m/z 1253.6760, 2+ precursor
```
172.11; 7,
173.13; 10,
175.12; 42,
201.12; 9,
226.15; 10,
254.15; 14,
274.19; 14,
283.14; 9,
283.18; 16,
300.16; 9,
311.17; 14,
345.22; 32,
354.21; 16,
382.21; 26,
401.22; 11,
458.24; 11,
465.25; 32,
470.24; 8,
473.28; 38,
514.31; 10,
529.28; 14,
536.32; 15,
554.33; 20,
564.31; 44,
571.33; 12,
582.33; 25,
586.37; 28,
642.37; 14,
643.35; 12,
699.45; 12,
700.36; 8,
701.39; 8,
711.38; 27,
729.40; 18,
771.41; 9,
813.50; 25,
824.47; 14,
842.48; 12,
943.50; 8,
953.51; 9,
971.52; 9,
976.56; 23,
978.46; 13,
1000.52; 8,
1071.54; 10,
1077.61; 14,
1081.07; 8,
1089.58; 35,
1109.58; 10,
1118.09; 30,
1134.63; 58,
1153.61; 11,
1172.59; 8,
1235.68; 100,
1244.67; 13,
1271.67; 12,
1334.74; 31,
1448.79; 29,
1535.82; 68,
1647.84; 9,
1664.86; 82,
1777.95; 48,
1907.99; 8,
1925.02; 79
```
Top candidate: SIAGPGVFIESNVTGTYNLLQAVR
Assignment confidence: almost certain
Other possibilities: n/a
Molecular formula: C112H180N30O35
Monoisotopic mass: 2505.3227 Da
Neutral mass: 2505.337 Da
Order taken from the database: S1-I2, P5-V7
Peak labels: [(173.13, "a(2)"), (175.12, "y(1)"), (201.12, "b(2)"), (254.15, "b(3)-H2O"), (274.19, "y(2)"), (283.14, "internal AGPG"), (311.17, "b(4)-H2O"), (345.22, "y(3)"), (401.22, "internal PGVF"), (465.25, "b(6)-H2O"), (473.28, "y(4)"), (514.31, "internal PGVFI"), (554.33, "a(7)"), (564.31, "b(7)-H2O"), (582.33, "b(7)"), (586.37, "y(5)"), (699.45, "y(6)"), (711.38, "b(8)-H2O"), (729.40, "b(8)"), (813.50, "y(7)"), (824.47, "b(9)-H2O"), (842.48, "b(9)"), (953.51, "b(10)-H2O"), (971.52, "b(10)"), (976.56, "y(8)"), (1077.61, "y(9)"), (1081.07, "y(20)-NH3++"), (1089.58, "y(20)++"), (1109.58, "y(21)-NH3++"), (1118.09, "y(21)++"), (1134.63, "y(10)"), (1153.61, "y(22)++"), (1172.59, "b(12)"), (1235.68, "y(11)"), (1244.67, "precursor-H2O++"), (1271.67, "b(13)"), (1334.74, "y(12)"), (1448.79, "y(13)"), (1535.82, "y(14)"), (1647.84, "y(15)-NH3"), (1664.86, "y(15)"), (1777.95, "y(16)"), (1907.99, "y(17)-NH3"), (1925.02, "y(17)")]

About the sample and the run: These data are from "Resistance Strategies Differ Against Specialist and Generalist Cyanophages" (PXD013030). Recorded for this sample: organism: Synechococcus; treatment: cyanophage infection. Enzyme: trypsin. Spectra were acquired by HCD fragmentation; the instrument was Q Exactive.